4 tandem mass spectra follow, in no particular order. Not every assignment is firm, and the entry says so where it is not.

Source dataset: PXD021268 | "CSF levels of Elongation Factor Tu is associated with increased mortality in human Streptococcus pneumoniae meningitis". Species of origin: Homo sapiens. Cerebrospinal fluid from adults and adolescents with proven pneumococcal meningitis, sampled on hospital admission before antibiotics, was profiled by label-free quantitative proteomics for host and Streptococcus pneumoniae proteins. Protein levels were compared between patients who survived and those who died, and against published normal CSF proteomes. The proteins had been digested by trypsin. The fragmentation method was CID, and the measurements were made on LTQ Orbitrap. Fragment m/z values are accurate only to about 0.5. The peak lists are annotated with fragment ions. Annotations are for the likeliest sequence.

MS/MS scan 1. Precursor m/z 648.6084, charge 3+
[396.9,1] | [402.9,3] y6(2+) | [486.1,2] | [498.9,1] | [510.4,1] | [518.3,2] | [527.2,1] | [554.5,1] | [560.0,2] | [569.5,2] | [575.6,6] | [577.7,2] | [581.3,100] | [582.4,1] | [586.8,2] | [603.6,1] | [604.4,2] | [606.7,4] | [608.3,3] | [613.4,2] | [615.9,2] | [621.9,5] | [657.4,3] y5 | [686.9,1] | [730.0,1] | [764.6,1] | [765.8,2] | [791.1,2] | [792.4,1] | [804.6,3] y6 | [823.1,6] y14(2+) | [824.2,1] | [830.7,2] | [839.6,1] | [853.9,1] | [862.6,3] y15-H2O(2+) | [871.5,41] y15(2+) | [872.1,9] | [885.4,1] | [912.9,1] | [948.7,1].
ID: TTPPMLDSDGSFFLYSK and a potassium ion in place of a proton (+37.956 Da), position not fixed by the fragments
Match probability: 90%

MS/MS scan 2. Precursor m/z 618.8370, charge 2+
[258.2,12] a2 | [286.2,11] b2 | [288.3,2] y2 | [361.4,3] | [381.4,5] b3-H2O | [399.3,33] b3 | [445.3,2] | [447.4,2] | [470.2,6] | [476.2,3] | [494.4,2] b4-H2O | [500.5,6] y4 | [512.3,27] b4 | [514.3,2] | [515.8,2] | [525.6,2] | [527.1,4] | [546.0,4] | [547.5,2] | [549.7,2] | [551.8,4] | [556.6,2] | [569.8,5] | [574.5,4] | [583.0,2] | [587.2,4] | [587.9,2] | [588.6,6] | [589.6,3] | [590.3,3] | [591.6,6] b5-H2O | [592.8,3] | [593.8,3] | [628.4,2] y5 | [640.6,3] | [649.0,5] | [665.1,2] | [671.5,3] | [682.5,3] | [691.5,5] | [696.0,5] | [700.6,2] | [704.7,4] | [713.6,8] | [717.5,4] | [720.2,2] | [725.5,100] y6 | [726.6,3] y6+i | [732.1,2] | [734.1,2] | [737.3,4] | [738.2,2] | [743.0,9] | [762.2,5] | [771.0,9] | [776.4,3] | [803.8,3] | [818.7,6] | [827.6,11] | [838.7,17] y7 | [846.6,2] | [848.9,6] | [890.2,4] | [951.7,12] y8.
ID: (cam)-DLLLPQPDLR
Match probability: 55%
Other possibilities: D(cam)LLLPQPDLR 15%
The peaks do not settle the modification site.

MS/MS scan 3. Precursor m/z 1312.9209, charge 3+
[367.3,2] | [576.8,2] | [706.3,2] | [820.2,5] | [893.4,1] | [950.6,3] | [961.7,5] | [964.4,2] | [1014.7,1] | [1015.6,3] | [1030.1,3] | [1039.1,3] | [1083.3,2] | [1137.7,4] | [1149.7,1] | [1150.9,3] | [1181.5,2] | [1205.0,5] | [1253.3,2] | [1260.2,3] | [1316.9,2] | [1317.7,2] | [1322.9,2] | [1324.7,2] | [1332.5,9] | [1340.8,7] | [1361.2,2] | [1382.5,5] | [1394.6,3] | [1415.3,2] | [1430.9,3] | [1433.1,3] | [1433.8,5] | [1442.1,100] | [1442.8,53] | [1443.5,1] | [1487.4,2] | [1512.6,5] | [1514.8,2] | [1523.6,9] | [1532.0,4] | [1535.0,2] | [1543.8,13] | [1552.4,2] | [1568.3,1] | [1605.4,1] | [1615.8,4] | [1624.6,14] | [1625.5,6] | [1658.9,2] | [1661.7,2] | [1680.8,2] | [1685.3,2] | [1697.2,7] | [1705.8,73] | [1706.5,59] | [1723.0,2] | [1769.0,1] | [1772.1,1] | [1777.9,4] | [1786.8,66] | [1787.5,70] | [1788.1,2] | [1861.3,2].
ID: no peptide assigned

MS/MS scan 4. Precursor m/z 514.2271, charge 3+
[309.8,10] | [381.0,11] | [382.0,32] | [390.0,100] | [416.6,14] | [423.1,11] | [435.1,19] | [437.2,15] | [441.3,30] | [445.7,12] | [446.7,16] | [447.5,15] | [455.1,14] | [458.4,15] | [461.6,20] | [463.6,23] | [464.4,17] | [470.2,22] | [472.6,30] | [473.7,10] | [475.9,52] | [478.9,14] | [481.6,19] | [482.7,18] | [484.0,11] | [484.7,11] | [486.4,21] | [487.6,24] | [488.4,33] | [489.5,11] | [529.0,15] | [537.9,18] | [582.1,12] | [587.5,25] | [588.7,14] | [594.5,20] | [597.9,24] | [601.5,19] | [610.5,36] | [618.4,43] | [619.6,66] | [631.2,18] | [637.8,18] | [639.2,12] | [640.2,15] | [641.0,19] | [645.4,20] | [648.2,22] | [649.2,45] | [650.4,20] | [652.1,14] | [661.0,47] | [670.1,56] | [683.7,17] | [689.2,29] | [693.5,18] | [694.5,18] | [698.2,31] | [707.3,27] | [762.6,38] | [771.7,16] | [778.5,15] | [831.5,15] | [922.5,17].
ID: no confident match